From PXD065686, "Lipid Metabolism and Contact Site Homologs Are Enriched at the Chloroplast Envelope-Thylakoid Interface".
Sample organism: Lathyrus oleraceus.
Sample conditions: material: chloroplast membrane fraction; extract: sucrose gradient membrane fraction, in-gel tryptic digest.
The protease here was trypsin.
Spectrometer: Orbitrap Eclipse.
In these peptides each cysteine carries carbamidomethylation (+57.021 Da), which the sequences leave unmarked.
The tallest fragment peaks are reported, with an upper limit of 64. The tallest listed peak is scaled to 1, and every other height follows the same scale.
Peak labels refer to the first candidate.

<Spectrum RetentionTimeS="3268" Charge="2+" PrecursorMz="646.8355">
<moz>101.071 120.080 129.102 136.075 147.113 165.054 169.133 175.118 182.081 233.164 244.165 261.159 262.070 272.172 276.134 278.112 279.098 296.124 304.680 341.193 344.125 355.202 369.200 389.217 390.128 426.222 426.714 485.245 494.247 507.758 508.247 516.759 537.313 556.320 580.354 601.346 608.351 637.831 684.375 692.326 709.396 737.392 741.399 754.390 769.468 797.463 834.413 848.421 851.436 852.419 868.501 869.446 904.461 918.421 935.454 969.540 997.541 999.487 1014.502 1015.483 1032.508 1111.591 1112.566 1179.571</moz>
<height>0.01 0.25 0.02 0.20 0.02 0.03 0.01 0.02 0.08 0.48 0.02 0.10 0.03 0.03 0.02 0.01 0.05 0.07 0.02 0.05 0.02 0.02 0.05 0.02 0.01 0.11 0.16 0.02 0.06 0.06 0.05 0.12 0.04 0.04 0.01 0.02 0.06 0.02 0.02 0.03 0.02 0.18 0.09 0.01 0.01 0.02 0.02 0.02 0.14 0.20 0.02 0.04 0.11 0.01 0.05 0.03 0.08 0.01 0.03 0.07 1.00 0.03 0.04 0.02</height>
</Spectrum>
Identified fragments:
182.081 → y1
296.124 → y2
692.326 → y6
848.421 → y7
935.454 → y8
1032.508 → y9
516.759 → y9(2+)
1179.571 → y10
261.159 → b2
601.346 → b5
797.463 → b7
868.501 → b8
997.541 → b9
1111.591 → b10
278.112 → y2-H2O
279.098 → y2-NH3
918.421 → y8-NH3
1014.502 → y9-H2O
1015.483 → y9-NH3
507.758 → y9-H2O(2+)
508.247 → y9-NH3(2+)
341.193 → b6-NH3(2+)
233.164 → a2
769.468 → a7
637.831 → p-H2O(2+)
537.313 → int(PSRPV)
608.351 → int(PSRPVA)
120.080 → immonium F
136.075 → immonium Y
ID: LFPSRPVAENY (near certain, 99%)
Theoretical neutral mass: 1291.6561 Da
Error: +0.3 ppm
Share of listed intensity explained: 65%
Cleavages seen: 9 of 10
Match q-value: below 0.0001
Neutral mass: 1291.656 Da